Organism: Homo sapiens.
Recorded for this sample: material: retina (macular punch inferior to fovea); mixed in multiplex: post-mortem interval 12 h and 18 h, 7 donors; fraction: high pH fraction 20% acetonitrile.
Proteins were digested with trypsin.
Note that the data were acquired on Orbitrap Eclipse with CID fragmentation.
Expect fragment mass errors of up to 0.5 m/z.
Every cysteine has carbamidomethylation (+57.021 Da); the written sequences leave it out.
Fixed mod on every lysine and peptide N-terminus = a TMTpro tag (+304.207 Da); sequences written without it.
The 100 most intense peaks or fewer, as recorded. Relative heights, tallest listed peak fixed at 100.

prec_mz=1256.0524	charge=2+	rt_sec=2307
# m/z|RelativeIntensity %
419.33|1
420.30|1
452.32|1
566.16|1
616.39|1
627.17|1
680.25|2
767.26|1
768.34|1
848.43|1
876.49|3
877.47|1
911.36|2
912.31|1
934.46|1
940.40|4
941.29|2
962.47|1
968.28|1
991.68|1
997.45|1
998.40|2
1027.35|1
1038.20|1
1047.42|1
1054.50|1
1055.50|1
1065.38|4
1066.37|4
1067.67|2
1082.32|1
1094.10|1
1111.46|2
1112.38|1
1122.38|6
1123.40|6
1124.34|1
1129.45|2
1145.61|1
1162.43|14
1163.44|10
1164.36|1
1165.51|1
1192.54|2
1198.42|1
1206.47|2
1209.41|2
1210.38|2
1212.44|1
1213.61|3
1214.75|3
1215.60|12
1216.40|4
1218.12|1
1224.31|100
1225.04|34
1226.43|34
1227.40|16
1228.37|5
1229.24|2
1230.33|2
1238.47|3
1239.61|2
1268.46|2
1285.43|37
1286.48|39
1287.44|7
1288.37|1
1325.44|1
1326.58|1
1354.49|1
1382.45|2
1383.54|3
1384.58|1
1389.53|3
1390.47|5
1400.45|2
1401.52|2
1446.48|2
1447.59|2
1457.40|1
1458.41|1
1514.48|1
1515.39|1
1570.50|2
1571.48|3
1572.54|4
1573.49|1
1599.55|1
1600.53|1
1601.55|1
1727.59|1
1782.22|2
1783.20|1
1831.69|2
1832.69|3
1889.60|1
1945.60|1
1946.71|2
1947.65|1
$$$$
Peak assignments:
911.36 y11
1065.38 y13 +PG
1122.38 y14 +G
1285.43 y15 +Y
1571.48 y19
940.40 b6
1226.43 b10
1389.53 b11 +Y
1268.46 y15-NH3
1382.45 y16-H2O
1383.54 y16-NH3
1572.54 a14
912.31 y11 13C
941.29 b6 13C
1227.40 b10 13C
1384.58 y16-NH3 13C
Top hit: NM[Oxidation]GGPYGGGN[Deamidated]YGPGGSGGSGGYGGR (near certain, 98%)
PTMs: oxidation on M2 and deamidation on N10; Formula: C98[13C]7H152N30[15N]2O38S; Calculated monoisotopic mass: 2510.0842 Da; Mass error: +2.4 ppm; Share of listed intensity explained: 27%; Bonds covered: 5 of 24; Protein: Heterogeneous nuclear ribonucleoproteins A2/B1 (HNRNPA2B1, P22626); Residues the ladder does not order: N1-Y6, G7-N10, P13-G14, G15-R25